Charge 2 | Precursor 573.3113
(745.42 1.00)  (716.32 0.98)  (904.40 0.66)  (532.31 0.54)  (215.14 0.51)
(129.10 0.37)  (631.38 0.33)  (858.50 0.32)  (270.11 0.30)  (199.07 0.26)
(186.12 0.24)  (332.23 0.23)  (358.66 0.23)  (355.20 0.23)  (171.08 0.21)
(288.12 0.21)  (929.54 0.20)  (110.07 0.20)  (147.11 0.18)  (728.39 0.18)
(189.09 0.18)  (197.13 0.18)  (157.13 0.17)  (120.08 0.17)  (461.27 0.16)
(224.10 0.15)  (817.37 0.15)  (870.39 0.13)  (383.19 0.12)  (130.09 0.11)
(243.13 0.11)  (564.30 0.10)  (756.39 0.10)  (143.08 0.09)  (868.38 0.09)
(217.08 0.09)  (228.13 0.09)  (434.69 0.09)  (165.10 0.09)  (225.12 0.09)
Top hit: ESAINVAEGKK - 0.99
Modified residues: none
Calculated mass: 1144.6088 Da
Error: -0.7 ppm
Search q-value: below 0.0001
From protein: Stomatin-like protein 2, mitochondrial (Stoml2, Q99JB2)
Organism: Mus musculus
Observed mass: 1144.608 Da
Residues whose order the peaks leave open: E1-S2, G9-K10
Peak labels: 745.42: y7+; 532.31: y5+; 129.10: y1-H2O+; 631.38: y6+; 858.50: y8+; 270.11: b3-H2O+; 199.07: b2-H2O+; 186.12: internal GK; 332.23: y3+; 288.12: b3+; 929.54: y9+; 147.11: y1+; 728.39: y7-NH3+; 189.09: a2+; 461.27: y4+; 383.19: b4-H2O+; 130.09: y1-NH3+; 564.30: parent-H2O++; 217.08: b2+; 228.13: internal IN

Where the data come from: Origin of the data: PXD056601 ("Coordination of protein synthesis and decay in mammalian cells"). Sample species: Mus musculus. The study asks how changes in global protein synthesis rates alter protein degradation and dilution rates in mammalian cells. It combines live-cell imaging and modelling with label-free proteomics of mouse fibroblasts (NIH/3T3) and mouse embryonic stem cells (CGR8) treated with cycloheximide or DMSO vehicle. Proteolysis was carried out with trypsin. Fragment spectra were generated by HCD and measured on Orbitrap Exploris 480.